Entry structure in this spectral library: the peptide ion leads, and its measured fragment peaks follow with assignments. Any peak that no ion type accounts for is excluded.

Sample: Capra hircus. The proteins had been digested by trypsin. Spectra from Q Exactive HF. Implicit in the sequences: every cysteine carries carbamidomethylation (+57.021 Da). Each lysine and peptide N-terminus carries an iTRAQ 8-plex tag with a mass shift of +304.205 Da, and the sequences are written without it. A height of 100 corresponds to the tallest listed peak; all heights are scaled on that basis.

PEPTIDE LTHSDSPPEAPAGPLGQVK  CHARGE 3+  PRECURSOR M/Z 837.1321
- 110.072[36] [immonium H]
- 127.087[17] [internal-GP-28]
- 155.081[26] [internal-GP]
- 169.096[23] [internal-AP]
- 183.150[33] [internal-PL-28]
- 195.112[30] [internal-PP]
- 211.145[11] [internal-PL]
- 226.120[22] [internal-PAG]
- 268.167[13] [internal-GPL]
- 298.140[23] [internal-PEA]
- 324.155[34] [internal-PPE]
- 328.704[18] [b3^2]
- 395.191[31] [internal-PPEA]
- 396.223[12] [internal-PLGQ]
- 418.293[47] [b1]
- 429.729[24] [b5^2]
- 451.313[100] [y1]
- 464.244[95] [b6-18^2]
- 501.327[17] [b2-18]
- 512.772[50] [b7-18^2]
- 519.341[34] [b2]
- 521.775[69] [b7^2]
- 550.381[49] [y2]
- 585.862[18] [y9^2]
- 628.405[13] [a3]
- 634.824[38] [b9^2]
- 656.396[28] [b3]
- 670.343[17] [b10^2]
- 735.464[76] [y4]
- 743.436[13] [b4]
- 848.551[17] [y5]
- 858.458[63] [b5]
- 927.480[45] [b6-18]
- 1002.627[27] [y7]
- 1042.552[11] [b7]
- 1073.665[11] [y8]
- 1170.725[23] [y9]
- 1268.640[21] [b9]
- 1339.675[23] [b10]
How sure: 0.99

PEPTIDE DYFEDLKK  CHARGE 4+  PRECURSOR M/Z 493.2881
- 102.055[20] [immonium E]
- 136.076[51] [immonium Y]
- 305.209[16] [cleaved tag]
- 392.145[3] [internal-FED]
- 420.236[100] [b1]
- 442.309[19] [y2^2]
- 451.314[38] [y1]
- 498.852[6] [y3^2]
- 555.305[23] [a2]
- 583.299[47] [b2]
- 611.880[3] [y5-18^2]
- 620.884[3] [y5^2]
- 661.415[3] [internal-DLK]
- 702.370[7] [a3]
- 730.365[12] [b3]
- 859.411[3] [b4]
- 974.437[11] [b5]
How sure: 0.99